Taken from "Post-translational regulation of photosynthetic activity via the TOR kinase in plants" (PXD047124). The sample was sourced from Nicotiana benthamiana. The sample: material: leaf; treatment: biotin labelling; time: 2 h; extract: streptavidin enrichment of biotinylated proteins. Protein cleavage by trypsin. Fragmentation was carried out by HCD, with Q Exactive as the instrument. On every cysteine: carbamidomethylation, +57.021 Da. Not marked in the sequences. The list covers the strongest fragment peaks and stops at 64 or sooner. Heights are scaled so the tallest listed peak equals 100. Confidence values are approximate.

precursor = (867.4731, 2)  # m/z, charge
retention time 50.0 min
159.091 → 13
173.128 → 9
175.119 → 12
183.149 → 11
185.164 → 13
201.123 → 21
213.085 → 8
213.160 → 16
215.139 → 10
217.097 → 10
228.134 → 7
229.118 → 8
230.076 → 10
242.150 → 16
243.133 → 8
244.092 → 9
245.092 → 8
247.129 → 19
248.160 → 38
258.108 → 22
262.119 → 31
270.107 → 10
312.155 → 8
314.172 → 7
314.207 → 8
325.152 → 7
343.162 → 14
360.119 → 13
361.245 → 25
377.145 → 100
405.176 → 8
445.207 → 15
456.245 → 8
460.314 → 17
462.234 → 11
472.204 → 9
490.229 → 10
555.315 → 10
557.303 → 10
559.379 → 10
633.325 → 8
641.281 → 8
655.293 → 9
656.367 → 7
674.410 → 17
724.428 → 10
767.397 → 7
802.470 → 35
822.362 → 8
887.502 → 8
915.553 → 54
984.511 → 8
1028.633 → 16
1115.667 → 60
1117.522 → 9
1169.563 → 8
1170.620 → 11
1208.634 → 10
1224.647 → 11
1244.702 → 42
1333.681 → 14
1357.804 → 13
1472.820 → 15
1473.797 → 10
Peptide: unassigned